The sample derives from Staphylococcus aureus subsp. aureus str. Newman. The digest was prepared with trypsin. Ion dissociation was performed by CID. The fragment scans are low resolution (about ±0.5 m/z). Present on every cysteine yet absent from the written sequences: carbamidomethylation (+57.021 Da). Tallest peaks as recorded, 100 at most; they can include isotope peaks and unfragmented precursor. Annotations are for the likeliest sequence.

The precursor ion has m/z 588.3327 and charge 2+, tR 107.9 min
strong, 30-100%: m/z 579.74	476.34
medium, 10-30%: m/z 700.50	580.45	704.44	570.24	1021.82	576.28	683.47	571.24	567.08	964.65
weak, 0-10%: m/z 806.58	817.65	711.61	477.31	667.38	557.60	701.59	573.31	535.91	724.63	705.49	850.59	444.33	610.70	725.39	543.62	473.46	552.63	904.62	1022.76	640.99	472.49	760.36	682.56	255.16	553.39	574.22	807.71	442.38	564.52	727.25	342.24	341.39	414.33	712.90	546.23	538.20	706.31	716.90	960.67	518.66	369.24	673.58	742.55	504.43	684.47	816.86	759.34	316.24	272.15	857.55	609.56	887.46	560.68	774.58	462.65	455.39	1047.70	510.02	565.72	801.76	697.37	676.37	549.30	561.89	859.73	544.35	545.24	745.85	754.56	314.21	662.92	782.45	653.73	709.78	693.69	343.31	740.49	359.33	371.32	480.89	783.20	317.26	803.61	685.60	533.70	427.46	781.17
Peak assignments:
476.34,y4
704.44,y6
817.65,y7
964.65,y8
1021.82,y9
359.33,b3
700.50,b6
904.62,b8
341.39,b3-H2O
342.24,b3-NH3
455.39,b4-NH3
682.56,b6-H2O
683.47,b6-NH3
740.49,b7-NH3
579.74,precursor-H2O 2+
477.31,y4 iso1
684.47,b6-NH3 iso1
701.59,b6 iso1
705.49,y6 iso1
1022.76,y9 iso1
Candidates, best first:
  [Delta:H(2)C(2)]-KGFLLDGFPR	85%
  something unlisted	15%
Modifications: an acetaldehyde adduct on the N-terminus
Monoisotopic mass: 1174.6499 Da
Error: +0.8 ppm
Explained intensity: 47%
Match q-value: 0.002
Source protein: Adenylate kinase (adk, P65201)
Taxon: Staphylococcus aureus
Neutral mass: 1174.651 Da
Residues whose order the peaks leave open: L5-D6, G7-F8, P9-R10